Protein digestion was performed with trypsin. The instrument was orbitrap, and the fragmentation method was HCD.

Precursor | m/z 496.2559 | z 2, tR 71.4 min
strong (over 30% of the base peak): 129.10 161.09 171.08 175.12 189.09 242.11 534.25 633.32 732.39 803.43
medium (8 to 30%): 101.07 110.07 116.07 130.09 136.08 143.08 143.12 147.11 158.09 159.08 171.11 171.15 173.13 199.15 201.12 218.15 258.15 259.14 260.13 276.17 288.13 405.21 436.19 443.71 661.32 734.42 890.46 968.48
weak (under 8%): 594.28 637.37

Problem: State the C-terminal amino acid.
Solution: Residue: arginine (R).

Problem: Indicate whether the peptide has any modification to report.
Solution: No reportable modification.

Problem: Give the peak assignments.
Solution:
* 175.12 = y1 +R
* 276.17 = y2 +T
* 405.21 = y3 +E
* 534.25 = y4 +E
* 633.32 = y5 +V
* 732.39 = y6 +V
* 803.43 = y7 +A
* 890.46 = y8 +S
* 189.09 = b2 +TS
* 260.13 = b3 +A
* 158.09 = y1-NH3
* 259.14 = y2-NH3
* 171.08 = b2-H2O
* 242.11 = b3-H2O
* 161.09 = a2
* 143.12 = internal AV-CO
* 159.08 = internal SA
* 171.11 = internal AV
* 171.15 = internal VV-CO
* 199.15 = internal VV
* 258.15 = internal SAV

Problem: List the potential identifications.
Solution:
- TSAVVEETR 99%

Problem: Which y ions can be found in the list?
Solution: y1, y2, y3, y4, y5, y6, y7 and y8.

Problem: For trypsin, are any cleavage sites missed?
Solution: Zero.

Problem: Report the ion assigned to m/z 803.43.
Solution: The ion observed at m/z 803.43 is y7. It represents the last 7 residues (AVVEETR), charge 1+.